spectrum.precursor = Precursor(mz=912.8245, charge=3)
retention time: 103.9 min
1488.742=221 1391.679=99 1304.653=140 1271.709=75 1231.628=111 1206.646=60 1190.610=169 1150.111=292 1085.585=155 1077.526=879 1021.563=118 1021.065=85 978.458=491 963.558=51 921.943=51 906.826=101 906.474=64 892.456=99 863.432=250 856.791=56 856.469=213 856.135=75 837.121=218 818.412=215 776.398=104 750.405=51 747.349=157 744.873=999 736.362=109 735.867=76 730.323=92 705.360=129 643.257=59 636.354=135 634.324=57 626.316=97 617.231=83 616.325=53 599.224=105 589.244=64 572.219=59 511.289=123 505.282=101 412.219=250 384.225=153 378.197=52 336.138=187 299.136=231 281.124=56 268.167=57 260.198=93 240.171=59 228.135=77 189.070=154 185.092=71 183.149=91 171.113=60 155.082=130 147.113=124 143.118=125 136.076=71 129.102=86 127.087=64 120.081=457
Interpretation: GLGPIEEDTILVIDPNKAEILQSSGK - probable, 90%
Explained intensity: 22%
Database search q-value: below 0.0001
Protein match: Peptidyl-glycine alpha-amidating monooxygenase (Pam, P97467)
Organism: Mus musculus
Residues whose order the peaks leave open: G1-L2, T9-I10, L11-V12, I13-D14, P15-Q22, S23-G25
What each peak is:
1150.111,y21++
837.121,y23+++
856.469,y16++
1085.585,y20++
636.354,y12++
143.118,a2
147.113,y1
1021.563,y19++ isotope
906.826,prec-H2O+++
129.102,y1-H2O
1021.065,y19++
228.135,b3
1271.709,y12
1206.646,y22++
171.113,b2
378.197,y4
963.558,y18++
750.405,y14++
Looks chimeric with: MGFPSNIVDSAAENMIK, charge 2, m/z 912.43; its peaks: b2 189.070, y2 260.198, b3 336.138, y4 505.282, y5 634.324, y6 705.360, b7 747.349, y7 776.398, y8 863.432, y9 978.458, y10 1077.526, y11 1190.610, y12 1304.653, y13 1391.679, y14 1488.742

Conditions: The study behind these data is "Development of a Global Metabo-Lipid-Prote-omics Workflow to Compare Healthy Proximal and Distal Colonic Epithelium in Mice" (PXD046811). This sample is of Mus musculus origin. Proteins were digested with trypsin. Peptides were fragmented with HCD and the spectra were recorded on Q Exactive HF-X.